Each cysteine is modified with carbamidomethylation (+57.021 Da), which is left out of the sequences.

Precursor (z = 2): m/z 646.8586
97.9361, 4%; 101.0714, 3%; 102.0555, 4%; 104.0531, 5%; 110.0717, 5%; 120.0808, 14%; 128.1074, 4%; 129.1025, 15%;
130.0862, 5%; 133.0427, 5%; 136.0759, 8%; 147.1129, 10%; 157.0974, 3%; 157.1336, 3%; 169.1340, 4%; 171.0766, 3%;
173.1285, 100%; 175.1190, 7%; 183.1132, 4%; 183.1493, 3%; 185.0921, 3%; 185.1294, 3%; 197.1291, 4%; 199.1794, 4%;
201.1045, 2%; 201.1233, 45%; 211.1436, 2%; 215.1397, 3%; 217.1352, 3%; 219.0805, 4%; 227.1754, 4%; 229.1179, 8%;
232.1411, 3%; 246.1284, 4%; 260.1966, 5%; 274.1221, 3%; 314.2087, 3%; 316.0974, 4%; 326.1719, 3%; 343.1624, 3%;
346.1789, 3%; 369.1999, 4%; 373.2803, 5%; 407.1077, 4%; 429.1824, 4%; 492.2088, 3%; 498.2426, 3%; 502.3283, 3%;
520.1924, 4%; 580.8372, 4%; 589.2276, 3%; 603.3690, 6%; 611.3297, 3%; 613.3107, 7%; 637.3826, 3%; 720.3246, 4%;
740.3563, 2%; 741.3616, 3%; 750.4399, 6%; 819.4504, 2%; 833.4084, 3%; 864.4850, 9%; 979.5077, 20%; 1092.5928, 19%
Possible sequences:
- SILDNFTEILK	99%
Formula: C59H97N13O19; Theoretical neutral mass: 1291.7024 Da; Bond coverage: 9 of 10; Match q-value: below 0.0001; Source protein: Mediator of RNA polymerase II transcription subunit 22 (NEMVEDRAFT_v1g236493, A7RN15); Location: 29-39; Measured neutral mass: 1291.703 Da
Fragment matches: 147.11 is y1, 260.20 is y2, 373.28 is y3, 502.33 is y4, 603.37 is y5, 750.44 is y6, 864.49 is y7, 979.51 is y8, 1092.59 is y9, 201.12 is b2, 314.21 is b3, 129.10 is y1-H2O, 130.09 is y1-NH3, 183.11 is b2-H2O, 173.13 is a2, 199.18 is int. IL-CO, 227.18 is int. IL, 229.12 is int. LD, 343.16 is int. LDN, 492.21 is int. NFTE, 102.06 is Imm-E, 120.08 is Imm-F

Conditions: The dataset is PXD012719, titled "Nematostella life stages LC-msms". Biological source: Nematostella vectensis. The digesting enzyme was trypsin. How were the spectra acquired? On Q Exactive, using HCD.